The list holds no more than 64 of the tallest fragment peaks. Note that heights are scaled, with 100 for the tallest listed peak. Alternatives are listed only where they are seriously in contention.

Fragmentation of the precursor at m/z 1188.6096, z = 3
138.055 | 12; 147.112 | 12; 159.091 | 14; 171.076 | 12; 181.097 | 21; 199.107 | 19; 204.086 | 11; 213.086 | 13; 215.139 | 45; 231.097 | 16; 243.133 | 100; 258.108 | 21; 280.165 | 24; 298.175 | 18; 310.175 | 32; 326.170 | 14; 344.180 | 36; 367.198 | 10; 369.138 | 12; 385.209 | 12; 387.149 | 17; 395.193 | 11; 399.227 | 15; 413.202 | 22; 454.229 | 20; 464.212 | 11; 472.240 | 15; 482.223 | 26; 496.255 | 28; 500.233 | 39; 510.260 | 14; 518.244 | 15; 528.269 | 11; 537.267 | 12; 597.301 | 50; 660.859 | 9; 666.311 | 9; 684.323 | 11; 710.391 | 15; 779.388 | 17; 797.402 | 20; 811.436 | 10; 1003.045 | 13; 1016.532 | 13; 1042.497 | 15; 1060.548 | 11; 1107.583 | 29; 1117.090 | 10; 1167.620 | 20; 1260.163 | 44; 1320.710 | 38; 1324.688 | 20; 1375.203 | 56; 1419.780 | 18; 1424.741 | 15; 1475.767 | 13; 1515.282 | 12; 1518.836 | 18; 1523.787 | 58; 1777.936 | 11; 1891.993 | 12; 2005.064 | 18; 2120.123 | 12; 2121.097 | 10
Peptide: IETSSPTVTEGQTLDLNC[Carbamidomethyl]VVVGRPQATITWYK
Estimated probability: 99%
Modified residues: carbamidomethylation on C18
Chemical formula: C156H251N41O52S
Matched intensity: 78%
Protein's organism: Mus musculus
Annotation: 147.112 = y(1), 310.175 = y(2), 496.255 = y(3), 597.301 = y(4), 710.391 = y(5), 811.436 = y(6), 1107.583 = y(9), 1320.710 = y(11), 660.859 = y(11)²⁺, 1419.780 = y(12), 1518.836 = y(13), 1777.936 = y(15), 1891.993 = y(16), 2005.064 = y(17), 1003.045 = y(17)²⁺, 2120.123 = y(18), 1060.548 = y(18)²⁺, 1117.090 = y(19)²⁺, 1167.620 = y(20)²⁺, 1260.163 = y(22)²⁺, 1324.688 = y(23)²⁺, 1375.203 = y(24)²⁺, 1424.741 = y(25)²⁺, 1523.787 = y(27)²⁺, 243.133 = b(2), 344.180 = b(3), 518.244 = b(5), 1515.282 = y(27)-NH3²⁺, 326.170 = b(3)-H2O, 413.202 = b(4)-H2O, 500.233 = b(5)-H2O, 797.402 = b(8)-H2O, 1475.767 = b(28)-NH3²⁺, 215.139 = a(2), 181.097 = internal-PT-H2O, 199.107 = internal-PT, 213.086 = internal-ET-H2O, 231.097 = internal-ET, 280.165 = internal-PTV-H2O, 298.175 = internal-PTV, 385.209 = internal-SPTV, 528.269 = internal-PTVTE, 159.091 = W immonium

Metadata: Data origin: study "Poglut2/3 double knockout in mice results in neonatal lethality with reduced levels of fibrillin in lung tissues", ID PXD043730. Organism: Mus musculus. The protein sample was treated with trypsin for digestion. The measurements used Q Exactive as the mass spectrometer and HCD for fragmentation.